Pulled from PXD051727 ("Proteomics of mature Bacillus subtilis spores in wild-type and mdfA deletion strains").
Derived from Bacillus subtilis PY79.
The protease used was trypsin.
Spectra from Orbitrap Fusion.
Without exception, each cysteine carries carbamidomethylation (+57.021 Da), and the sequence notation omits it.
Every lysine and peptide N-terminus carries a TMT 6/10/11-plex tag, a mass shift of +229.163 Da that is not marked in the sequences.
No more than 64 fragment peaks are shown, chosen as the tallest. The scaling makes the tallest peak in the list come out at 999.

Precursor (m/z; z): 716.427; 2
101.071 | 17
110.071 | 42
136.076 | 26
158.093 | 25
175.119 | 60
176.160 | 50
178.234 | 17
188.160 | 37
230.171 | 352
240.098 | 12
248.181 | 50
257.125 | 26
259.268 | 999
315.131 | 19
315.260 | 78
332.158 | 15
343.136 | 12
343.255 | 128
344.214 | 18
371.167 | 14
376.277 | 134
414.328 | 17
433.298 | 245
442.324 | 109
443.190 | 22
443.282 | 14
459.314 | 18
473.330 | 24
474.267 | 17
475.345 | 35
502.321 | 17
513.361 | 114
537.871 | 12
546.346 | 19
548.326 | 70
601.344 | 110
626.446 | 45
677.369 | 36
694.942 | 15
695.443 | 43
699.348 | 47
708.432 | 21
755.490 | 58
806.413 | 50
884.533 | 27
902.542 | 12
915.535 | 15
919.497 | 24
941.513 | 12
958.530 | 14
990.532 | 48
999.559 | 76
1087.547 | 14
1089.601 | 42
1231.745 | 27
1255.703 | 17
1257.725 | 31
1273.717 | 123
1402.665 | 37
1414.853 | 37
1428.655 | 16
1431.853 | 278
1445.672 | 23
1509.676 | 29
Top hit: LVAIEEDGK - 99%
PTMs: only the fixed ones; Precursor neutral mass: 1430.839 Da; Order not fixed by the main ion series: none
Annotation: y1 +K (376.277); y2 +G (433.298); y3 +D (548.326); y4 +E (677.369); y5 +E (806.413); y6 +I (919.497); y7 +A (990.532); y8 +V (1089.601); b1 +L (343.255); b2 +V (442.324); b3 +A (513.361); b4 +I (626.446); b5 +E (755.490); b6 +E (884.533); b7 +D (999.559); a1 (315.260); a2 (414.328); prec (1431.853); cleaved tag (230.171)